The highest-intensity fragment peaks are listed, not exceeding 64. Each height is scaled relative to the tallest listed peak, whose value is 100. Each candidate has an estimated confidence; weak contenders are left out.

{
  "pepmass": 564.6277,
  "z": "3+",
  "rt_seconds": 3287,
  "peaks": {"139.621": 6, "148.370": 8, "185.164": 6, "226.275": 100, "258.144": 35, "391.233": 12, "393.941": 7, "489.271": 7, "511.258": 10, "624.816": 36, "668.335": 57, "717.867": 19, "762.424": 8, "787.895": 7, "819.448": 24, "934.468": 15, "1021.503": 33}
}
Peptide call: SGLVSGGLSDGSQRPFK
Confidence in the match: almost certain, 99%
PTMs: none; Chemical formula: C72H118N22O25; Protein match: Uncharacterized protein (CHLRE_16g691450v5, A0A2K3CSK3); Protein's organism: Chlamydomonas reinhardtii; Precursor neutral mass: 1690.861 Da; Order not fixed by the main ion series: S1-L3, G6-L8, S12-R14, P15-K17
What each peak is: 258.14 b3; 391.23 y3; 511.26 y9^2+; 624.82 y12^2+; 668.34 y13^2+; 717.87 y14^2+; 762.42 y6; 819.45 y7; 934.47 y8; 1021.50 y9

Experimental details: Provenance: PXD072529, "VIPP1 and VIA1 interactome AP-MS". The study's record names Synechocystis sp. PCC 6803 and Chlamydomonas reinhardtii. The study identifies interaction partners of the chloroplast protein VIA1 and the thylakoid remodelling factor VIPP1, using FLAG and anti-VIPP1 co-immunoprecipitation with mass spectrometry in Chlamydomonas reinhardtii under standard and high light, in wild type and via1 backgrounds, with bead-only or untagged controls. A FLAG IP of a tagged VIA1 ortholog in Synechocystis sp. PCC 6803 tests conservation. Experimental condition: extract: co-immunoprecipitation eluate, in-gel trypsin digest. The protease used was trypsin. Fragmentation method: HCD.